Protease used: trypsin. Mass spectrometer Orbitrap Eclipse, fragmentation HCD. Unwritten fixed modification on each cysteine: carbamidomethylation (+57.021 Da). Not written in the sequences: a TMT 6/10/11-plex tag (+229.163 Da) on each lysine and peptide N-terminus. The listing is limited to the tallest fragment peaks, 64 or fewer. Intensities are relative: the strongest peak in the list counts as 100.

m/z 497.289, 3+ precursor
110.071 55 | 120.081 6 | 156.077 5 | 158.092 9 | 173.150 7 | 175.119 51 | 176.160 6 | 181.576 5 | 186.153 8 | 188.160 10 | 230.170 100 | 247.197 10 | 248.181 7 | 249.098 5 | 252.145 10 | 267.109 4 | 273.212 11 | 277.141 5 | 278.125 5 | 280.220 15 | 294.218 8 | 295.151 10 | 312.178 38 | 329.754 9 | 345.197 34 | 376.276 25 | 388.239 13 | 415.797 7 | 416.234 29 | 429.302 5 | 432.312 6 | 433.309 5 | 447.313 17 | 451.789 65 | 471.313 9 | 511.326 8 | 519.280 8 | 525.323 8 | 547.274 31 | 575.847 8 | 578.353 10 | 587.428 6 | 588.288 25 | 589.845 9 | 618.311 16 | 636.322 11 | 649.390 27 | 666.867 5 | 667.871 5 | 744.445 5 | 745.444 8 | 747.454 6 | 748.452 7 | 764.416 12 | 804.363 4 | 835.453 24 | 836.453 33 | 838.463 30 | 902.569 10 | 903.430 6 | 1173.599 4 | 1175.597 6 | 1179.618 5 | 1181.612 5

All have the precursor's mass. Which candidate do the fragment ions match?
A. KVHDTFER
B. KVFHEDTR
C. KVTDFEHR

C, i.e. KVTDFEHR.

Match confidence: 99%
Fragment assignments:
ion	m/z
y1	175.119
y2	312.178
y4	588.288
y6	804.363
y7	903.430
b1	587.428
b1++	294.218
b4	902.569
b4++	451.789
b5++	525.323
b6++	589.845
y1-NH3	158.092
y2-NH3	295.151
immonium H	110.071
immonium F	120.081
tag ion	230.170